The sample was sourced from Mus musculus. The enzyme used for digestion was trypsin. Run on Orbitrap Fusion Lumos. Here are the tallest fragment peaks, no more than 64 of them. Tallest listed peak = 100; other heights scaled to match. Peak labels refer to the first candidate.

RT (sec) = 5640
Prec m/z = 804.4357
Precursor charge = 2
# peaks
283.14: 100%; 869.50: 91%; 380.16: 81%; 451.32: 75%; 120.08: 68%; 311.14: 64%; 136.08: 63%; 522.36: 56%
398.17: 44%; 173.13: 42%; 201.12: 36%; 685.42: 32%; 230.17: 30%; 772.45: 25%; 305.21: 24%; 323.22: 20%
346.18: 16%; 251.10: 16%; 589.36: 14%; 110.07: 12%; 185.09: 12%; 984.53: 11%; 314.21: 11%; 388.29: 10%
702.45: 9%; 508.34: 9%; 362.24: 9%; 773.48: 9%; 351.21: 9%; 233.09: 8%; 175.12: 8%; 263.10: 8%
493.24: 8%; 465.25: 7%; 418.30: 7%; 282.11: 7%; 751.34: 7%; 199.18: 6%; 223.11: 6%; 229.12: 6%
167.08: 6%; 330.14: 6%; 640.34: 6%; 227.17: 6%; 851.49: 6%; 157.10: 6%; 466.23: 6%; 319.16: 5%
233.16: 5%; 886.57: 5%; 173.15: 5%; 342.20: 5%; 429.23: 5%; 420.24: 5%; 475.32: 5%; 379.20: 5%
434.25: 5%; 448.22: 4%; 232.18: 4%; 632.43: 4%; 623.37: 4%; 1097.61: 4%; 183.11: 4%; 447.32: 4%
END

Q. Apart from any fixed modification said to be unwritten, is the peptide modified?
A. Yes (a TMTpro tag on K11).

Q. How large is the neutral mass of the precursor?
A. 1606.857 Da, i.e. (m/z − 1.00728) × 2.

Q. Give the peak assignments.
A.
120.08	imm. F
136.08	imm. Y
157.10	int PS-CO
167.08	int PS-H2O
173.13	int SL-CO
183.11	int SL-H2O
185.09	int PS
199.18	int LL-CO
201.12	int SL
223.11	int YS-CO
227.17	int LL
229.12	int LD
233.09	int YS-H2O
251.10	int YS
283.14	a2
305.21	intact tag
311.14	b2
314.21	int SLL
342.20	int LLD
380.16	b3-H2O
398.17	b3
429.23	int SLLD
451.32	y1
493.24	b4-H2O
522.36	y2
685.42	y3
772.45	y4
851.49	y5-H2O
869.50	y5
984.53	y6
1097.61	y7

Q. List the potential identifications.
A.
  FYSLLDPSYAK[TMTpro]: near certain, 99%

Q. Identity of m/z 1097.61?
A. Peak at m/z 1097.61, assigned y7: the last 7 residues (LDPSYAK), charge 1+.

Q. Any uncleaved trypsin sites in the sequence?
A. There are none.

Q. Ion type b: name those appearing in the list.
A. b2 and b3.